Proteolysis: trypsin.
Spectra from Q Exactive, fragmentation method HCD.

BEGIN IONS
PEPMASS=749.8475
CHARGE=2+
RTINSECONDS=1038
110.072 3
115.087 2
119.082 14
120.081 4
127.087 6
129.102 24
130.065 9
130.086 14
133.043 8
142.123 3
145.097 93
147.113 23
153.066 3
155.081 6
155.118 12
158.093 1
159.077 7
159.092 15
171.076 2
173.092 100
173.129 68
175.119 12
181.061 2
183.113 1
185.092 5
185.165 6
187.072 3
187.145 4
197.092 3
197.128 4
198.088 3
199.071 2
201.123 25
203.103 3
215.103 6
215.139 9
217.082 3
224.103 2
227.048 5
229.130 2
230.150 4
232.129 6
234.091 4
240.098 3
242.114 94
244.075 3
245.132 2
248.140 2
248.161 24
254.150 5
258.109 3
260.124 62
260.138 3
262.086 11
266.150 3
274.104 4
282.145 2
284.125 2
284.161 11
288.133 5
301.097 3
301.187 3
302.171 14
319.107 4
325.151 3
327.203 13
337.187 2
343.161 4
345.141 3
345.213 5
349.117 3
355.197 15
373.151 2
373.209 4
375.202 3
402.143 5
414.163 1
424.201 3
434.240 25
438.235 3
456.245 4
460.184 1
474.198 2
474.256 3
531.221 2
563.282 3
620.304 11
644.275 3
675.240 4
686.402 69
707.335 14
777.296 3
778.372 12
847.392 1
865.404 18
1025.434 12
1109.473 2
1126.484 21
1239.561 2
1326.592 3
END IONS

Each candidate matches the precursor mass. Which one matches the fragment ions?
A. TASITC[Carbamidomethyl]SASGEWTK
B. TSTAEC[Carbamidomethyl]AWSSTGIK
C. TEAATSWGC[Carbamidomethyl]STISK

A fits best. b and y ions with a match: 16 for A, 1 for B and 1 for C.

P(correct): 99%
Identified fragments: 129.102 [y1-H2O] | 130.086 [y1-NH3] | 133.043 [imm C(cam)] | 145.097 [a2] | 147.113 [y1] | 155.081 [b2-H2O] | 159.077 [internal-AS] | 159.092 [imm W] | 173.092 [b2] | 173.129 [internal-SI-CO] | 183.113 [internal-SI-H2O] | 187.072 [internal-GE] | 187.145 [internal-IT-CO] | 197.128 [internal-IT-H2O] | 201.123 [internal-SI] | 215.139 [internal-IT] | 230.150 [y2-H2O] | 232.129 [a3] | 234.091 [internal-TC[Carbamidomethyl]-CO] | 242.114 [b3-H2O] | 244.075 [internal-TC[Carbamidomethyl]-H2O] | 248.161 [y2] | 260.124 [b3] | 260.138 [internal-WT-CO] | 262.086 [internal-TC[Carbamidomethyl]] | 274.104 [internal-SGE] | 284.161 [internal-SIT-H2O] | 288.133 [internal-WT] | 301.097 [internal-C[Carbamidomethyl]SA-H2O] | 302.171 [internal-SIT] | 319.107 [internal-C[Carbamidomethyl]SA] | 345.141 [internal-ASGE] | 345.213 [a4] | 349.117 [internal-TC[Carbamidomethyl]S] | 355.197 [b4-H2O] | 373.151 [internal-GEW] | 373.209 [b4] | 424.201 [y8-H2O^2] | 434.240 [y3] | 456.245 [b5-H2O] | 460.184 [internal-SGEW] | 474.198 [internal-GEWT] | 474.256 [b5] | 563.282 [y4] | 620.304 [y5] | 707.335 [y6] | 778.372 [y7] | 847.392 [y8-H2O] | 865.404 [y8] | 1025.434 [y9] | 1126.484 [y10] | 1239.561 [y11] | 1326.592 [y12]